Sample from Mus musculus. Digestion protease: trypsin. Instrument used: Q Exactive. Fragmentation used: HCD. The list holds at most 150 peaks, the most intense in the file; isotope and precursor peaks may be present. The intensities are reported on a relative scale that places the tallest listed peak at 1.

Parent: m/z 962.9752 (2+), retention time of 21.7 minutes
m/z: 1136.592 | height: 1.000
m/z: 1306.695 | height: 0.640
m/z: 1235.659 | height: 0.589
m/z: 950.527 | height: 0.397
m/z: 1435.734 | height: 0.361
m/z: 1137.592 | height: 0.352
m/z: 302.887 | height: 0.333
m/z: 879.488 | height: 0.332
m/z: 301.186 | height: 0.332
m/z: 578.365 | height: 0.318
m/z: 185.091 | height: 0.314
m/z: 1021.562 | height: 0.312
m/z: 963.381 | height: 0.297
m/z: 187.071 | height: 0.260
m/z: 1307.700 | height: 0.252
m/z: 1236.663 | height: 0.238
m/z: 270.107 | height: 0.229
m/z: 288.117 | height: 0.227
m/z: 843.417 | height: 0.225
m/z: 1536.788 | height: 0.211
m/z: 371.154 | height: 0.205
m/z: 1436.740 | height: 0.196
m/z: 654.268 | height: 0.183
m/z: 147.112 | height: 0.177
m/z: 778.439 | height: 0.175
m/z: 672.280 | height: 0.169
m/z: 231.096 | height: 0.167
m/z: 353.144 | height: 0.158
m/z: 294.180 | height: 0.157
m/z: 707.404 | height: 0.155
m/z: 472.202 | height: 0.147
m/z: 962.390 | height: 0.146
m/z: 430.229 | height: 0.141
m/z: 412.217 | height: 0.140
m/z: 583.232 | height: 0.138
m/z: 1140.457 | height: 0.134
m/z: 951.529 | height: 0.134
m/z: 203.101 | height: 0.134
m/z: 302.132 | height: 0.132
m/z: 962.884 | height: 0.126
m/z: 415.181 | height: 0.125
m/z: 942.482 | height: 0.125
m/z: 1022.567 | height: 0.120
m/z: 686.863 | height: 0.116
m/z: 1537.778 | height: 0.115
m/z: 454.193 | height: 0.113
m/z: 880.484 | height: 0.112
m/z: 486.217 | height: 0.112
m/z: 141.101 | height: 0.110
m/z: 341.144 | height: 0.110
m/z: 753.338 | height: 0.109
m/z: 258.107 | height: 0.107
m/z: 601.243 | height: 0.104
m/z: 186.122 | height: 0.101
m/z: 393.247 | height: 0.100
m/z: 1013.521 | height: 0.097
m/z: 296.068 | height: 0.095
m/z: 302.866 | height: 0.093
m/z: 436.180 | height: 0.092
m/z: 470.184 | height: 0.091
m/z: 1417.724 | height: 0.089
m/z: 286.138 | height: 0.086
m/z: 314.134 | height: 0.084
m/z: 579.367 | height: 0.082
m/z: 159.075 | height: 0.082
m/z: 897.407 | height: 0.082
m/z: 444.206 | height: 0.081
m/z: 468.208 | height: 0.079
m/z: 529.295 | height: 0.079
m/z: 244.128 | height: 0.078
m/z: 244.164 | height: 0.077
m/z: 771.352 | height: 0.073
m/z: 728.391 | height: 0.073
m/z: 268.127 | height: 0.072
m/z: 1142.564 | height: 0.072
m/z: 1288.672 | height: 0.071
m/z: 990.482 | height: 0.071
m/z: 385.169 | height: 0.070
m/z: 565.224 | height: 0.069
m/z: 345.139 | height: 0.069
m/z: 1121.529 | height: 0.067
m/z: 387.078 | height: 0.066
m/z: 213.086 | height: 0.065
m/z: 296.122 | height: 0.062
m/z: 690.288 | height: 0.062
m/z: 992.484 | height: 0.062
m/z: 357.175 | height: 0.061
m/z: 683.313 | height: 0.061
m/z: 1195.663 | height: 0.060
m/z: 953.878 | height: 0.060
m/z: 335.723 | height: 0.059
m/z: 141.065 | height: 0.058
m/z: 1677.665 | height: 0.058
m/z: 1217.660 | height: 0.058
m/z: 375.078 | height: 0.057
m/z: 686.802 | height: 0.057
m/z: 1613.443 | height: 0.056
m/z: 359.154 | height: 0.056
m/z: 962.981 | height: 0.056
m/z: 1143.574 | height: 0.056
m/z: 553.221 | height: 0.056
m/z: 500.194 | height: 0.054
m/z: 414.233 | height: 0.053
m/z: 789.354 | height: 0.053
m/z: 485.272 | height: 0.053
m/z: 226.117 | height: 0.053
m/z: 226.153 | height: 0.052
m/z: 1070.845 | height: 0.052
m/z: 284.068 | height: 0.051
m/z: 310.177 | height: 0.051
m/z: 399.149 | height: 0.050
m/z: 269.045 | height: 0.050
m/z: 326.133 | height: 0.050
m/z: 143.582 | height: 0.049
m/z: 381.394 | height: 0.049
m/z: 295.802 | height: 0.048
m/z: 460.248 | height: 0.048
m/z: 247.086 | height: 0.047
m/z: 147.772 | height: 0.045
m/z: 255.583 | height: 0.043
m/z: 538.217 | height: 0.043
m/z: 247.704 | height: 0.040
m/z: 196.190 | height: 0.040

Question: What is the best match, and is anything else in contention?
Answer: GETTTEAVDAATAEK(cam)VFK [90%]

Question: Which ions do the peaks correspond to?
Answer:
147.11	y1
159.08	a2
185.09	internal TT-H2O
187.07	b2
203.10	internal TT
213.09	internal ET-H2O
226.12	internal AAT-H2O
231.10	internal ET
244.13	internal AAT
258.11	internal DAA
270.11	b3-H2O
286.14	internal AVD
288.12	b3
294.18	y2
302.13	internal TEA
357.18	internal AVDA
359.15	internal DAAT
371.15	b4-H2O
393.25	y3
414.23	internal EK(cam)V
415.18	internal EAVD
472.20	b5-H2O
485.27	internal AEK(cam)V
578.37	y4
579.37	y4 isotope
601.24	b6-H2O
672.28	b7-H2O
690.29	b7
707.40	y5
771.35	b8-H2O
778.44	y6
789.35	b8
879.49	y7
880.48	y7 isotope
950.53	y8
951.53	y8 isotope
1021.56	y9
1022.57	y9 isotope
1136.59	y10
1137.59	y10 isotope
1217.66	y11-H2O
1235.66	y11
1236.66	y11 isotope
1288.67	y12-H2O
1306.70	y12
1307.70	y12 isotope
1417.72	y13-H2O
1435.73	y13
1436.74	y13 isotope
1536.79	y14

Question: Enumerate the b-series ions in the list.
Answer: b2, b3, b7 and b8.

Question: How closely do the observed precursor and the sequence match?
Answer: Expected m/z 962.9786; deviation -3.5 ppm.

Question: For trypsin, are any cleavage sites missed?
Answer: No, none.

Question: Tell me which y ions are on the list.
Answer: y1, y2, y3, y4, y5, y6, y7, y8, y9, y10, y11, y12, y13 and y14.